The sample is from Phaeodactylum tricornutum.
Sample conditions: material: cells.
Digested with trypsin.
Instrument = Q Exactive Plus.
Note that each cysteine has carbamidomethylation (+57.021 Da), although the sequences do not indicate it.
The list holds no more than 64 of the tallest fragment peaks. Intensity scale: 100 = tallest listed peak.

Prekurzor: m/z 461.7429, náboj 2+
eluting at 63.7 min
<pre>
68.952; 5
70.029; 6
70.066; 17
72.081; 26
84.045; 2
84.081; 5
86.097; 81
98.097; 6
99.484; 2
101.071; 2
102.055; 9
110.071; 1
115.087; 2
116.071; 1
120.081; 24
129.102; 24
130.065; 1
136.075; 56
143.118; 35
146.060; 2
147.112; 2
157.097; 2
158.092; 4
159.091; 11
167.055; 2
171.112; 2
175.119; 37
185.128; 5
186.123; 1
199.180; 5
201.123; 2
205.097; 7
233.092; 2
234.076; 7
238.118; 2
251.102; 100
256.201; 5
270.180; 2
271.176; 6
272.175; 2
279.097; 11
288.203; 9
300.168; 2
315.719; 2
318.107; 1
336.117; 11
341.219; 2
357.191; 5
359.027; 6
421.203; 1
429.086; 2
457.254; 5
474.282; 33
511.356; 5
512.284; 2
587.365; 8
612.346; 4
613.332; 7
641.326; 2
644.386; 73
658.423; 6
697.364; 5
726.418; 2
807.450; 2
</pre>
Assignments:
175.119,y(1)
288.203,y(2)
474.282,y(3)
587.365,y(4)
644.386,y(5)
807.450,y(6)
279.097,b(2)
336.117,b(3)
158.092,y(1)-NH3
271.176,y(2)-NH3
457.254,y(3)-NH3
318.107,b(3)-H2O
251.102,a(2)
143.118,int. GI-CO
171.112,int. GI
272.175,int. IW-CO
300.168,int. IW
357.191,int. GIW
86.097,imm(L/I)
136.075,imm(Y)
159.091,imm(W)
First choice: N[Deamidated]YGIWLR
Assignment confidence: 99%
Not ruled out: -
PTMs: deamidation on N1; Elemental formula: C44H63N11O11; Calculated monoisotopic mass: 921.4709 Da; Intensity explained: 69%; Bond coverage: 6 of 6; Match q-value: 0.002; Protein match: 60S ribosomal protein L18a (PTTT1_LOCUS14136, A0A8J9T2G5); Location: 77-83; Organism: Phaeodactylum tricornutum; Observed mass: 921.471 Da; Order taken from the database: none